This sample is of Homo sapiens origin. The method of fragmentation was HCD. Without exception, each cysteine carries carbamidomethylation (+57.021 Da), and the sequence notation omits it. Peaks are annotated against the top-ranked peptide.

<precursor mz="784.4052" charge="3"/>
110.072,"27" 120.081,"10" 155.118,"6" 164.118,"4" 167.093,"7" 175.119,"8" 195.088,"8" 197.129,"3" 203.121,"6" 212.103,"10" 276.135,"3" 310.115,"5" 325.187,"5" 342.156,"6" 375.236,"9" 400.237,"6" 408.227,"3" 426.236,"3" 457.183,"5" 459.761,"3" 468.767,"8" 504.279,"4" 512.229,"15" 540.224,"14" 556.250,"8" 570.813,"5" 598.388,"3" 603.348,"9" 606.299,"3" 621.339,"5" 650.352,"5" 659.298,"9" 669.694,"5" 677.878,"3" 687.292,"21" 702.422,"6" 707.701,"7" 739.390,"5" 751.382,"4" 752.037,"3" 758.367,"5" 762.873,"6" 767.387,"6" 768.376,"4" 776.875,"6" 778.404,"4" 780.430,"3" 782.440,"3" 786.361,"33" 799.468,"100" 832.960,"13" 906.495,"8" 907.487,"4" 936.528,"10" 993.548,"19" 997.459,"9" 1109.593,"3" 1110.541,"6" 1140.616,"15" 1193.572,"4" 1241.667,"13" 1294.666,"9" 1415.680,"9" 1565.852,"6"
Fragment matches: [(175.119, "y1"), (375.236, "y3"), (504.279, "y4"), (603.348, "y5"), (702.422, "y6"), (799.468, "y7"), (400.237, "y7^2+"), (936.528, "y8"), (468.767, "y8^2+"), (993.548, "y9"), (1140.616, "y10"), (570.813, "y10^2+"), (1241.667, "y11"), (621.339, "y11^2+"), (677.878, "y12^2+"), (1565.852, "y14"), (832.960, "y15^2+"), (906.495, "y16^2+"), (707.701, "y19^3+"), (751.382, "y20^3+"), (540.224, "b5"), (687.292, "b6"), (786.361, "b7"), (997.459, "b9"), (1110.541, "b10"), (606.299, "b11^2+"), (1415.680, "b13"), (776.875, "b14^2+"), (782.440, "y7-17"), (459.761, "y8-18^2+"), (1193.572, "b11-18"), (203.121, "a2"), (512.229, "a5"), (659.298, "a6"), (758.367, "a7"), (778.404, "prec-18^3+"), (167.093, "int GH-28"), (195.088, "int GH"), (197.129, "int VP"), (212.103, "int PN"), (310.115, "int DGH"), (325.187, "int PNI"), (342.156, "int GHF"), (426.236, "int PNIT"), (457.183, "int DGHF"), (110.072, "immonium H"), (120.081, "immonium F")]
Best match: VMDGHFVPNITFGHPVVESLR (almost certain, 99%)
Modifications: none
Molecular formula: C107H163N29O29S
Calculated mass: 2350.1892 Da
Precursor error: +1.9 ppm
Bond coverage: 16 of 20
Stretches of unproven order: D3-H5, P8-N9, S19-L20